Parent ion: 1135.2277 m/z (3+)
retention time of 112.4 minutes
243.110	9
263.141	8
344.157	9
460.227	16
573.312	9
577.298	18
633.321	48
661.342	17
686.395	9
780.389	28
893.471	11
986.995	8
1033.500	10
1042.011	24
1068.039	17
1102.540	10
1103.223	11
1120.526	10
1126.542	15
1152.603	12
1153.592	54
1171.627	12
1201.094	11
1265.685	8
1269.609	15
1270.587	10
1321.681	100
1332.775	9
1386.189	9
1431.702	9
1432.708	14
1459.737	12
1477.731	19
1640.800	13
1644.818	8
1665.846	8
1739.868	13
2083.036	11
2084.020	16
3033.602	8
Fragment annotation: y(6) at 633.321, y(7) at 780.389, y(8) at 893.471, y(10) at 1153.592, y(10)^2 at 577.298, y(12) at 1321.681, y(12)^2 at 661.342, b(14) at 1477.731, b(15) at 1640.800, b(16) at 1739.868, b(19)^2 at 1042.011, b(25)^2 at 1386.189, y(13)-NH3 at 1432.708, b(14)-H2O at 1459.737, b(19)-NH3^2 at 1033.500, internal NQ at 243.110, internal VY at 263.141, internal TNQ at 344.157
Likeliest peptide: GSSDFVGIIHYTTVYVTNQPAPYIFPSSTNK (prob. 90%)
Elemental formula: C157H231N37O48
Monoisotopic mass: 3402.6772 Da
Error: -4.7 ppm
Cleavages seen: 8 of 30
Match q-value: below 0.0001
Neutral mass: 3402.661 Da

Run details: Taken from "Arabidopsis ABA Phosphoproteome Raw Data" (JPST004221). The biological material was derived from Arabidopsis thaliana. Recorded for this sample: strain: Col-0; genotype: wild type; material: shoot; treatment: abscisic acid (ABA); dose: 50 µM; time: 90 min; extract: phosphopeptide enrichment (HAMMOC). Protease used: trypsin. The instrument was Q Exactive, and the fragmentation method was HCD.